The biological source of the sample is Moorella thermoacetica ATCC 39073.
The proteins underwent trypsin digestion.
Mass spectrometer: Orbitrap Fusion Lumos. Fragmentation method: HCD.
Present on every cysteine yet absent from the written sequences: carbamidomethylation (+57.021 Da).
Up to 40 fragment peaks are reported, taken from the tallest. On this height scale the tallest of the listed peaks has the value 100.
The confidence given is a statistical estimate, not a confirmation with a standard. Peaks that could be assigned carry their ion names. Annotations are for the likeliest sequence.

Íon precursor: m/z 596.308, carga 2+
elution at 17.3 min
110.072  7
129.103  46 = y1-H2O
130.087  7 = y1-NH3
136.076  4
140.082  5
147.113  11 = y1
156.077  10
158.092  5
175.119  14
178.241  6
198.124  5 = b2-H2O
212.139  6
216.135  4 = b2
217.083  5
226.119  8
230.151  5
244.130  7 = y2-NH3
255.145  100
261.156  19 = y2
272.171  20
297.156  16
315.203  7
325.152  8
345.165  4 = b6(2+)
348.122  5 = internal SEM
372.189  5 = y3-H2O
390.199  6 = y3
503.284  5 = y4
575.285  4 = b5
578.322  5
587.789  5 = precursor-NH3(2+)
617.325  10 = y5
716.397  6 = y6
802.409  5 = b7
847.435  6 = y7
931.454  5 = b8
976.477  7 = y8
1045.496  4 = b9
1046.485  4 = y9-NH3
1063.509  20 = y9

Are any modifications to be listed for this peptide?
Nope.

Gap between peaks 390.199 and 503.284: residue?
Taking the difference yields 113.085, in agreement with leucine or isoleucine (L/I), residue mass 113.084.

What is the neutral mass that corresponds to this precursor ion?
1190.601 Da [(m/z − 1.00728) × 2].

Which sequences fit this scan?
KSEMVNLENK - 99%

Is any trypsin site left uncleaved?
After K1; 1 in total.

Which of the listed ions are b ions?
b2, b5, b6, b7, b8 and b9.

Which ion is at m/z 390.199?
The ion at m/z 390.199 is y3, corresponding to the last 3 residues (ENK), charge 1+.

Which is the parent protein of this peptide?
Large ribosomal subunit assembly factor BipA (bipA, Q2RH95), residues 424 to 433 (not unique: other genes encoding it, 1).